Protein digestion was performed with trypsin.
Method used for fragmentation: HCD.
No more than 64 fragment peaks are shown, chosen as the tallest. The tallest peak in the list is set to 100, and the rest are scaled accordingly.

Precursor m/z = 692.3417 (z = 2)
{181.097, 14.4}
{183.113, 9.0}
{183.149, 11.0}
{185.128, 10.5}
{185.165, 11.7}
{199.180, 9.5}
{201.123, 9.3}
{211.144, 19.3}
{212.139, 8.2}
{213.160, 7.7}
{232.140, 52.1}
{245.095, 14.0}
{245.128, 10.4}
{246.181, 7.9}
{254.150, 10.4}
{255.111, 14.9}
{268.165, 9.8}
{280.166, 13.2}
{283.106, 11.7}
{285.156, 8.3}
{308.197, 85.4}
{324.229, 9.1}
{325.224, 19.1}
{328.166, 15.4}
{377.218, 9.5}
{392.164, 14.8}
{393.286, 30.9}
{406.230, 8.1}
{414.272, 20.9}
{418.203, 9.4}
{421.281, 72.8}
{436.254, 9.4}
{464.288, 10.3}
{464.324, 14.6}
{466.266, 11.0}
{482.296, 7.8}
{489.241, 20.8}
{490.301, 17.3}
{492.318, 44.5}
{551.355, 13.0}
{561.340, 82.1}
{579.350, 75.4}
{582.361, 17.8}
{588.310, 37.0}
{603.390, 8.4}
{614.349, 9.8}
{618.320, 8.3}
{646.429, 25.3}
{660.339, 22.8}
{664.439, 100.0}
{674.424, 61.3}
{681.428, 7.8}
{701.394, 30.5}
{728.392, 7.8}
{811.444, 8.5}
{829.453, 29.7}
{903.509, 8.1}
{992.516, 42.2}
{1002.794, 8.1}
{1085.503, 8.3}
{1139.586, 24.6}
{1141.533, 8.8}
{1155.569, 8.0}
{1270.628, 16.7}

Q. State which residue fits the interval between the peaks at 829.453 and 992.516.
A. Observed difference: 163.063. Matching residue: tyrosine (Y). Residue mass: 163.063.

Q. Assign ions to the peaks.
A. 232.140 y2, 418.203 y4, 489.241 y5, 588.310 y6, 701.394 y7, 829.453 y8, 992.516 y9, 1139.586 y10, 245.095 b2, 392.164 b3, 811.444 y8-H2O, 181.097 b2-CH4SO, 328.166 b3-CH4SO, 660.339 p-CH4SO++

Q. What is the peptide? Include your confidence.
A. M(+15.99)PFYQIVAADGR, confident, 99%

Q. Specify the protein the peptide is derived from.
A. Small ribosomal subunit protein bS16 (rpsP, Q8KD88), residues 14 to 25.